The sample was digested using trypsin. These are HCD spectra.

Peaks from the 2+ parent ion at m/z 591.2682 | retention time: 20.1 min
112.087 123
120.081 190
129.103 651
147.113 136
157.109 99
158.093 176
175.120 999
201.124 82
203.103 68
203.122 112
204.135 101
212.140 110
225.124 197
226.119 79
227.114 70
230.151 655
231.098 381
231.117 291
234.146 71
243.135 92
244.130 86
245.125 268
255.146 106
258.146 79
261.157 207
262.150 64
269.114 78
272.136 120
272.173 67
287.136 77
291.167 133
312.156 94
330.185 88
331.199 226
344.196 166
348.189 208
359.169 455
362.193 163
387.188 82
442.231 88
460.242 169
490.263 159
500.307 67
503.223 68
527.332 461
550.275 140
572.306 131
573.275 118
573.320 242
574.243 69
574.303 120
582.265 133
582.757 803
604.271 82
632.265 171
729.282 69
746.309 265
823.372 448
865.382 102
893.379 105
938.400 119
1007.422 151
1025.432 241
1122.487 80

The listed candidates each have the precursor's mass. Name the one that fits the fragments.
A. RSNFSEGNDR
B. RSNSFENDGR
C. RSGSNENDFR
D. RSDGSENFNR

Result: D, RSDGSENFNR. Counting the matched b and y ions gives 4 for A, 4 for B, 4 for C and 11 for D.

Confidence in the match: high, 99%
Interpreted peaks:
- y1, 175.120
- y4, 550.275
- y7, 823.372
- y8, 938.400
- y9, 1025.432
- b3, 359.169
- b5, 503.223
- b6, 632.265
- b7, 746.309
- b8, 893.379
- b9, 1007.422
- y1-H2O, 157.109
- y1-NH3, 158.093
- y2-NH3, 272.136
- b2-NH3, 227.114
- b7-NH3, 729.282
- a6, 604.271
- a8, 865.382
- parent-H2O^2, 582.265
- parent-NH3^2, 582.757
- imm(R-NH3), 112.087
- imm(F), 120.081